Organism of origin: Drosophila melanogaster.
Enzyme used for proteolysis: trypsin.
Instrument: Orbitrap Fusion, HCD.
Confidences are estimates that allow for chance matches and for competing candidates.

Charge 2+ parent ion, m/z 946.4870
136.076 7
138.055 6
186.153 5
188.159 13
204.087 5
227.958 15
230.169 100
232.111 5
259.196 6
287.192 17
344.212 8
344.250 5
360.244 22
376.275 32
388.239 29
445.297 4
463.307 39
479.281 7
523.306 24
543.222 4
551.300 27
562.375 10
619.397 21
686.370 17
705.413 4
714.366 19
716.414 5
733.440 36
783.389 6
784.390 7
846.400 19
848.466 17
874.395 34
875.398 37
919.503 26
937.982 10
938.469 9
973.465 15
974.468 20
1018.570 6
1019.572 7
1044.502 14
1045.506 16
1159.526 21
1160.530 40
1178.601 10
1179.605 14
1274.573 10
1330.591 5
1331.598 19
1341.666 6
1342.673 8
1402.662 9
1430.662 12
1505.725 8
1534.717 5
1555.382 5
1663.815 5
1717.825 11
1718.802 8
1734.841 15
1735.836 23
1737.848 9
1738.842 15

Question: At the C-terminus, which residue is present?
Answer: The residue is lysine (K).

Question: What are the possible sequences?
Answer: {"(tmt)-GTYYC(cam)VADNGVSK(tmt)": "high, 99%"}

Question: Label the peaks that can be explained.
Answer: 376.28: y1 +K(tmt), 463.31: y2 +S, 562.38: y3 +V, 619.40: y4 +G, 733.44: y5 +N, 848.47: y6 +D, 919.50: y7 +A, 1018.57: y8 +V, 1178.60: y9 +C(cam), 1341.67: y10 +Y, 287.19: b1 +(tmt)-G, 388.24: b2 +T, 551.30: b3 +Y, 714.37: b4 +Y, 874.40: b5 +C(cam), 973.47: b6 +V, 1044.50: b7 +A, 1159.53: b8 +D, 1330.59: b10 +NG, 445.30: y2-H2O, 716.41: y5-NH3, 259.20: a1, 360.24: a2, 523.31: a3, 686.37: a4, 846.40: a5, 136.08: imm(Y), 230.17: whole tag, 875.40: b5 13C, 1019.57: y8 13C, 1045.51: b7 13C, 1179.61: y9 13C, 1342.67: y10 13C

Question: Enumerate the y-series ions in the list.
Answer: y1, y2, y3, y4, y5, y6, y7, y8, y9 and y10.

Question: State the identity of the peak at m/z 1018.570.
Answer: m/z 1018.570 is identified as y8, representing the last 8 residues (VADNGVSK), charge 1+.